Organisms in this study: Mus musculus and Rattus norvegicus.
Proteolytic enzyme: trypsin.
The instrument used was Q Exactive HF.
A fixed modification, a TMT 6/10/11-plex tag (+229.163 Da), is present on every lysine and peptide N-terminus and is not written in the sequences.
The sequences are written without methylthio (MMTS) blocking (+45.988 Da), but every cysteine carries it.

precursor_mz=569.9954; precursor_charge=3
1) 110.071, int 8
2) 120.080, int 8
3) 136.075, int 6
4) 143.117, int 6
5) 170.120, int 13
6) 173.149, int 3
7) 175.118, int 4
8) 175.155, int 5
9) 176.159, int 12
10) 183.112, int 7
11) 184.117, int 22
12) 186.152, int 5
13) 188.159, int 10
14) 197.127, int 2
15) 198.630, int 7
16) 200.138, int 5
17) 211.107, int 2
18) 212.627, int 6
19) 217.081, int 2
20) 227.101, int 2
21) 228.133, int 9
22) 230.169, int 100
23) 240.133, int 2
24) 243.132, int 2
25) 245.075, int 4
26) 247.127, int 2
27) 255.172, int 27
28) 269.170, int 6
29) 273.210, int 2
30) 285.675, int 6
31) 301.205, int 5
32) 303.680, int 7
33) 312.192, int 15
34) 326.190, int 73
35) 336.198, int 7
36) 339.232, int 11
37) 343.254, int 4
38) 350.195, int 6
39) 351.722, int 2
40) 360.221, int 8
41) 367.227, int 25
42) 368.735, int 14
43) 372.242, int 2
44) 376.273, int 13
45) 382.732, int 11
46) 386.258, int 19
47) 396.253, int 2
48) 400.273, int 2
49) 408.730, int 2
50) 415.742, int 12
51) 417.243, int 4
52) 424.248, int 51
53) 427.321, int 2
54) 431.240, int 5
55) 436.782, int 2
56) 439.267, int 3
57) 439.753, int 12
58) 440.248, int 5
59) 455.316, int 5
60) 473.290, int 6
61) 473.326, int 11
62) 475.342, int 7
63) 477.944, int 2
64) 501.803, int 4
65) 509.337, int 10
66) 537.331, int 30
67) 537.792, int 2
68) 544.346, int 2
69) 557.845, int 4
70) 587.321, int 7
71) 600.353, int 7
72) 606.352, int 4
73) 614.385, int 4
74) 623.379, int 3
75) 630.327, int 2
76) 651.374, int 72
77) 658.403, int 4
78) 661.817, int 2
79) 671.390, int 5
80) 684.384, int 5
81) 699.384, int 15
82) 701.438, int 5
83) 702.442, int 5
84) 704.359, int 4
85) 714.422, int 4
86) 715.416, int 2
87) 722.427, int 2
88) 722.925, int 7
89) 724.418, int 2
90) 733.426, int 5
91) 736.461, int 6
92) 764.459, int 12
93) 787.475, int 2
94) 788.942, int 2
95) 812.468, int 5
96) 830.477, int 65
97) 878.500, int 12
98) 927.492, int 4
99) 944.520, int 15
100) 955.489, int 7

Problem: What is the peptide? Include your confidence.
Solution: HGLNINPKDEL, probability 99%

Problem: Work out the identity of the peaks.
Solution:
230.169 → whole tag
326.190 → b4++
651.374 → b4
830.477 → y5
424.248 → b2
537.331 → b3
367.227 → b1
184.117 → b1++
944.520 → y6
699.384 → int. PKDE
415.742 → y5++
878.500 → b6
439.753 → b6++
764.459 → b5
382.732 → b5++
339.232 → a1
509.337 → a3
228.133 → int. LN
110.071 → imm(H)
269.170 → b3++
212.627 → b2++
736.461 → a5
473.290 → int. KD
812.468 → y5-H2O
684.384 → int. NPKD
733.426 → y4
200.138 → int. LN-CO
455.316 → int. PK
431.240 → b6-NH3++
245.075 → int. DE
927.492 → y6-NH3
623.379 → a4
724.418 → b9++
788.942 → b10++
715.416 → y4-H2O
217.081 → int. DE-CO
427.321 → int. PK-CO
396.253 → a2
243.132 → y2-H2O

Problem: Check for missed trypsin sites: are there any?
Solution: missed=1; after K8.